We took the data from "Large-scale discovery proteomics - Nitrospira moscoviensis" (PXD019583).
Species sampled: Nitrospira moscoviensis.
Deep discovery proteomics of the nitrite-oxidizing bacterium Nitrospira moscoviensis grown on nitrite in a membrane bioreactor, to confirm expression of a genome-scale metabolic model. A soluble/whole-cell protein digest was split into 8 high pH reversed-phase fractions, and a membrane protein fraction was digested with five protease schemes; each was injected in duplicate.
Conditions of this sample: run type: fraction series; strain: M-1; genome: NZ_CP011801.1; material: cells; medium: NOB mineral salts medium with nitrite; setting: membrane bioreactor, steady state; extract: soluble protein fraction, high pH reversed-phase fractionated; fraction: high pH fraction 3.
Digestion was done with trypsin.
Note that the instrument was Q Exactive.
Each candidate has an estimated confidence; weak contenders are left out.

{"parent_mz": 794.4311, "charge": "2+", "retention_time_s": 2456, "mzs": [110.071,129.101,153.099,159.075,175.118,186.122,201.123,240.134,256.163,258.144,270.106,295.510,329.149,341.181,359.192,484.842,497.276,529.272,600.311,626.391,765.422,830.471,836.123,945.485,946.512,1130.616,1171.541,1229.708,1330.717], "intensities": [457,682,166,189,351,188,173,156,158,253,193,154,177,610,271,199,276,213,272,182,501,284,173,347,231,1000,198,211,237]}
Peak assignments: 175.12 = y1 +R | 830.47 = y7 | 945.49 = y8 +D | 1130.62 = y10 +GK | 1229.71 = y11 +V | 1330.72 = y12 +T | 159.08 = b2 +TG | 258.14 = b3 +V | 359.19 = b4 +T | 240.13 = b3-H2O | 341.18 = b4-H2O | 497.28 = b6-H2O | 186.12 = int(GK) | 201.12 = int(VT)
Candidate: TGVTVGKDITAEQLR (high)
Mods: none | Molecular formula: C67H118N20O24 | Matched intensity: 53% | Bond coverage: 7 of 14 | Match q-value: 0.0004 | Residues the ladder does not order: T1-G2, G6-K7, I9-L14